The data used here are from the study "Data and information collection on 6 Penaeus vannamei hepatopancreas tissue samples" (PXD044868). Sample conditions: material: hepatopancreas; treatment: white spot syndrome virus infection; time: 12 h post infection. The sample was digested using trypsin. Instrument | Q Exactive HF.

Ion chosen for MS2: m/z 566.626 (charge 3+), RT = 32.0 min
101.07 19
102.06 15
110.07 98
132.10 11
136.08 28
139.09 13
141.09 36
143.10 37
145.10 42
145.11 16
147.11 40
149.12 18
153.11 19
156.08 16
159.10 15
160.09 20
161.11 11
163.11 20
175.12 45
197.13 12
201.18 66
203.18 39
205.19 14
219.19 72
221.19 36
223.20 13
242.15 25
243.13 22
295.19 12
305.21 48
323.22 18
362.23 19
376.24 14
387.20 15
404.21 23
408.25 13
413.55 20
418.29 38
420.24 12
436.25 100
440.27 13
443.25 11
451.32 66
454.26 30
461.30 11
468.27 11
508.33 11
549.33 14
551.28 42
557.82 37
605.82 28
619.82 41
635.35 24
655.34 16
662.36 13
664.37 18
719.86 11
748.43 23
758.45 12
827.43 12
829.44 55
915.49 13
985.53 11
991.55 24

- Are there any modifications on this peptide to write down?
  Yes, the following: an iTRAQ 8-plex tag on the N-terminus and carbamidomethylation on C2.

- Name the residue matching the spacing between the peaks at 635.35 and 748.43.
  Spacing 113.08 -> leucine or isoleucine (L/I), residue mass 113.08.

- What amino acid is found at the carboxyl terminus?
  That is leucine or isoleucine (L/I).

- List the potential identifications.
  (itraq8)-LC(cam)GIHTDHAEQI, 0.99

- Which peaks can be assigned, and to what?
  110.07 (Imm-H) | 551.28 (b7(2+)) | 619.82 (b8(2+)) | 418.29 (b1) | 242.15 (y2-H2O) | 635.35 (b3) | 748.43 (b4) | 243.13 (y2-NH3) | 101.07 (Imm-Q) | 655.34 (b9(2+)) | 102.06 (Imm-E) | 443.25 (b5(2+)) | 719.86 (b10(2+)) | 132.10 (y1)

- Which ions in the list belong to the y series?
  y1.

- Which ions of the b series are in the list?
  b1, b3, b4, b5, b7, b8, b9 and b10.

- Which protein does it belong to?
  Spectrin alpha chain (C7M84_018870, A0A3R7LUE4), residues 325 to 336.

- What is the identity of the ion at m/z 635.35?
  That's b3 at m/z 635.35, in other words the first 3 residues (LCG), charge 1+.